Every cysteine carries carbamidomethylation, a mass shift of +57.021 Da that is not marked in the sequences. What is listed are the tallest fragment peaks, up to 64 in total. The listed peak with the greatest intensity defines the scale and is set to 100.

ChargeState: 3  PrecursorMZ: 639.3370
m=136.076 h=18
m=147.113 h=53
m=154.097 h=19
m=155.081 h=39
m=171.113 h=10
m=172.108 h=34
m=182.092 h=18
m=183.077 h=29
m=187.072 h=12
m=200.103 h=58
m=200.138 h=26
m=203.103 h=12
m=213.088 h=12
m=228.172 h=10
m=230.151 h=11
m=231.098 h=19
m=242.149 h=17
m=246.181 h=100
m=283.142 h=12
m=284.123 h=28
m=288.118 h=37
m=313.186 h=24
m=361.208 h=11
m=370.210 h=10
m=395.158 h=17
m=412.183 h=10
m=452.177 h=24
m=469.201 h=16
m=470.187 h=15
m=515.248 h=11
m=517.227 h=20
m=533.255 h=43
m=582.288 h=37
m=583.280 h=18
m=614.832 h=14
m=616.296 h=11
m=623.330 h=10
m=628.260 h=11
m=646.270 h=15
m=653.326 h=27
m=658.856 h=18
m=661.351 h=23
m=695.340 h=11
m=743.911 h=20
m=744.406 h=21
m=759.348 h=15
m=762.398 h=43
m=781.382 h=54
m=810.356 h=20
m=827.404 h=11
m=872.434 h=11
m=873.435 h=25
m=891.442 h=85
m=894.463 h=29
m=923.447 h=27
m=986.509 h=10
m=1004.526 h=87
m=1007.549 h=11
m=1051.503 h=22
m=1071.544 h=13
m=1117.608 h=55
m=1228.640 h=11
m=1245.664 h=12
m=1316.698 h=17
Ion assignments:
147.113,y1
171.113,GL internal
172.108,a2
182.092,b2-H2O
183.077,b2-NH3
187.072,EG internal
200.103,b2
203.103,TE-CO internal
213.088,TE-H2O internal
228.172,y2-H2O
230.151,TK internal
231.098,TE internal
242.149,QL internal
246.181,y2
283.142,b3-H2O
284.123,b3-NH3
288.118,TEG internal
313.186,LAQ internal
361.208,y3
370.210,GLAQ internal
412.183,b4-H2O
469.201,b5-H2O
470.187,b5-NH3
515.248,y5-H2O
533.255,y5
582.288,b6-H2O
653.326,b7-H2O
658.856,y12(2+)
661.351,y6
743.911,y14(2+)
744.406,y14(2+) iso1
762.398,y7
781.382,b8-H2O
827.404,b16-NH3(2+)
873.435,y8-H2O
891.442,y8
986.509,y9-H2O
1004.526,y9
1007.549,b10-H2O
1117.608,y10
1228.640,y11-NH3
1245.664,y11
1316.698,y12
Top hit: QATEGLAQLIETKGDDVK
Confidence: 99%
Modified residues: none
Elemental formula: C81H138N22O31
Theoretical neutral mass: 1914.9898 Da
Bond coverage: 13 of 17
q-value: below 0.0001
Protein match: Phosphoglucomutase (IGS65_002860, A0AAX1K4R5)
Residues: 65-82
Organism: Streptococcus mutans

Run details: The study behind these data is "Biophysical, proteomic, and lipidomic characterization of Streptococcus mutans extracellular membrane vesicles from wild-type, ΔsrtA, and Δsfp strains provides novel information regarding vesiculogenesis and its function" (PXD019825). Species of origin: Streptococcus mutans serotype C. Recorded for this sample: material: cytoplasmic membrane; medium: Terleckyj defined medium; genotype: sfp deletion. Protease for the digest: trypsin. Tandem mass spectra were obtained on Q Exactive HF.